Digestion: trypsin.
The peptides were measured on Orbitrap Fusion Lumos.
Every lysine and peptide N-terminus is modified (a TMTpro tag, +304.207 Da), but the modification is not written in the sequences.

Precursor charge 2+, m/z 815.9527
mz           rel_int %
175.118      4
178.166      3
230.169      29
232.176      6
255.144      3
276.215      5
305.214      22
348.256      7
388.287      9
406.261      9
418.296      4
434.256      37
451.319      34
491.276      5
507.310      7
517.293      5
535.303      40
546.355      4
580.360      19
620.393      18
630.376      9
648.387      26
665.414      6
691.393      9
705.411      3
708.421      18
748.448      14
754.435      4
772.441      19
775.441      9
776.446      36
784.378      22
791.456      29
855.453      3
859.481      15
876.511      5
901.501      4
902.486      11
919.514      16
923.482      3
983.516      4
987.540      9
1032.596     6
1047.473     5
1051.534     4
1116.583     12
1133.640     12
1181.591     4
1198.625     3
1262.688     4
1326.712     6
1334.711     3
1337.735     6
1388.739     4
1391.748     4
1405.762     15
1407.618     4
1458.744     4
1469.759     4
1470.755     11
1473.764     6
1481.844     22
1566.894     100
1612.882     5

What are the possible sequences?
ETIQM[Oxidation]QEK (prob. 0.99)

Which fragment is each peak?
305.214,whole tag
406.261,a1
434.256,b1
451.319,y1
507.310,a2
517.293,b2-H2O
535.303,b2
580.360,y2
620.393,a3
630.376,b3-H2O
648.387,b3
691.393,y3-NH3
708.421,y3
748.448,a4
776.446,b4
791.456,y4-CH4SO
855.453,y4
859.481,b5-CH4SO
919.514,y5-CH4SO
923.482,b5
983.516,y5
987.540,b6-CH4SO
1032.596,y6-CH4SO
1051.534,b6
1116.583,b7-CH4SO
1133.640,y7-CH4SO

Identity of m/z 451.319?
m/z 451.319 corresponds to y1, i.e. the last residue (K), charge 1+.

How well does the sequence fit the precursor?
Against the calculated m/z of 815.9519, the error is +0.9 ppm.

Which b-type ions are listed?
b1, b2, b3, b4, b5 and b6.

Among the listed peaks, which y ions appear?
y1, y2, y3, y4 and y5.